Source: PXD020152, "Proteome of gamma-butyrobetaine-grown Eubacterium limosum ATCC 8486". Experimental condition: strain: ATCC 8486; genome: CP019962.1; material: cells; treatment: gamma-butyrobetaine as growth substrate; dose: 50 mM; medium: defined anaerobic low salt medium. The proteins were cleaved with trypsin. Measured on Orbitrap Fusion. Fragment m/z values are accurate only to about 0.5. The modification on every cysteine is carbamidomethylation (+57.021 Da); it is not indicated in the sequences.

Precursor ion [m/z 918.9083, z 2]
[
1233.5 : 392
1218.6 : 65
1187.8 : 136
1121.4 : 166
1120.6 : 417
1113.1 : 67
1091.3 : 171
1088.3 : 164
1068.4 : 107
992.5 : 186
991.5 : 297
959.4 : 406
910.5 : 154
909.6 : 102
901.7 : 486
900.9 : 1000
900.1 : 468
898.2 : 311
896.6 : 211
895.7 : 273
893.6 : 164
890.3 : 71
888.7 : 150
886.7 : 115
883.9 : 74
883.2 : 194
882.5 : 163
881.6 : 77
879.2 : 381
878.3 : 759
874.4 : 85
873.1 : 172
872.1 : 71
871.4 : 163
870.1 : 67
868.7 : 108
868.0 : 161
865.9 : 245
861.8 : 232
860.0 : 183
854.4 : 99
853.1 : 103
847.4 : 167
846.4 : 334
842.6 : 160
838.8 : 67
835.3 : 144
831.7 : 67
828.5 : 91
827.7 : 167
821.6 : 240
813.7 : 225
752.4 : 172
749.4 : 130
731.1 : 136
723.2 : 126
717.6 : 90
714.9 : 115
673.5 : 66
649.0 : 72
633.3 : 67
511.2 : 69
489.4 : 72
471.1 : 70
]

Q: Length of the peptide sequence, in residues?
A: Number of residues: 16.

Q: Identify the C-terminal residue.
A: Lysine, K.

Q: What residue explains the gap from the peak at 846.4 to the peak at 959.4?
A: The residue mass of leucine or isoleucine (L/I) is 113.1, which matches the gap of 113.0.

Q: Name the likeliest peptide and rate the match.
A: MEDEVIEIEVEDDGSK (confidence 99%)

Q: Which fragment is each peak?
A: y8 = 878.3, y10 = 1120.6, b8 = 959.4, y11 = 1233.5, y8 isotope = 879.2, b7 = 846.4, y9 = 991.5, y9 isotope = 992.5, b7 isotope = 847.4, y10 isotope = 1121.4, b9 = 1088.3, y7 = 749.4, y6-NH3 = 633.3

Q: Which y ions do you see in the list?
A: y7, y8, y9, y10 and y11.